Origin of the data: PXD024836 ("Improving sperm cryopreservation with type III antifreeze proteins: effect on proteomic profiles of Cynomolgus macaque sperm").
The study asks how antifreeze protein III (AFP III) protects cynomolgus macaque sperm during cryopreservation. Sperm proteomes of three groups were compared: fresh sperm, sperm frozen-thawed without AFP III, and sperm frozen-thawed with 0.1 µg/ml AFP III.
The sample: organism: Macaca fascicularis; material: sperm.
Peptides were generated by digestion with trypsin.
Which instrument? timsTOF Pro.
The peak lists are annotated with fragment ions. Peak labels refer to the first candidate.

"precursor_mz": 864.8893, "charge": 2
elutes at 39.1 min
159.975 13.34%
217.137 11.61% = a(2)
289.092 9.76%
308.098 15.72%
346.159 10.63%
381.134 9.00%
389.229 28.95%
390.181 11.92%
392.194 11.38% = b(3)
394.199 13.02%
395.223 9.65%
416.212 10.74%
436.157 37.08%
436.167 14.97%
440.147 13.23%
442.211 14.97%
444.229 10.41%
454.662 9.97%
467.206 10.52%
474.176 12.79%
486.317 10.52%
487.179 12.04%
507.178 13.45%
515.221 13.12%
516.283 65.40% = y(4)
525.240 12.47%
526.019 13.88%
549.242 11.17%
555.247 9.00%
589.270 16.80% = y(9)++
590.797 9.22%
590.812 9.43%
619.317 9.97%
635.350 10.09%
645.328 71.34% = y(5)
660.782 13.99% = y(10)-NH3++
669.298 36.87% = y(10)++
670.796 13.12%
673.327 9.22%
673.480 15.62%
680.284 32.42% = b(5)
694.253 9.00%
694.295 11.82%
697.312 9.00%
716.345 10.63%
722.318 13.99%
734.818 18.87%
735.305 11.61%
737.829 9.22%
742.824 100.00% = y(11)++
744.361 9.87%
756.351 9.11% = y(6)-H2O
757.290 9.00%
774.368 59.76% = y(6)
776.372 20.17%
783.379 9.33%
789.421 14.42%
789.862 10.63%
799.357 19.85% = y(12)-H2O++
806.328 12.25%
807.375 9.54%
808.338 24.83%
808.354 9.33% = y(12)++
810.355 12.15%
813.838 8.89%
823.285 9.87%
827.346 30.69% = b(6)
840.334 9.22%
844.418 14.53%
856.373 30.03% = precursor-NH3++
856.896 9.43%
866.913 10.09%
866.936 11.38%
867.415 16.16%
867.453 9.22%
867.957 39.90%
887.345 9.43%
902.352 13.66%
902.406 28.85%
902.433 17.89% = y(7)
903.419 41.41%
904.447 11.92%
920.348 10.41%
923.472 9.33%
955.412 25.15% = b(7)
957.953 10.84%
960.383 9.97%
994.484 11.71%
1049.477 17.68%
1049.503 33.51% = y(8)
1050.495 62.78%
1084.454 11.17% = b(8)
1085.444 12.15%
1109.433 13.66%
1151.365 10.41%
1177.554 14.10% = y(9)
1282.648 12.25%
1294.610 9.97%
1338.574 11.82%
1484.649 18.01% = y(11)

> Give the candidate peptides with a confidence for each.
LMFC[+57.0215]QFQEEQNVR, secure

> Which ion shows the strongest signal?
It is y(11)++ at m/z 742.824: the last 11 residues (FCQFQEEQNVR), charge 2+.

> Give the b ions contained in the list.
b3, b5, b6, b7 and b8.

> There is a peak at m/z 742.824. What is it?
m/z 742.824 represents y(11)++, namely the last 11 residues (FCQFQEEQNVR), charge 2+.

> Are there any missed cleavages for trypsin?
None were missed.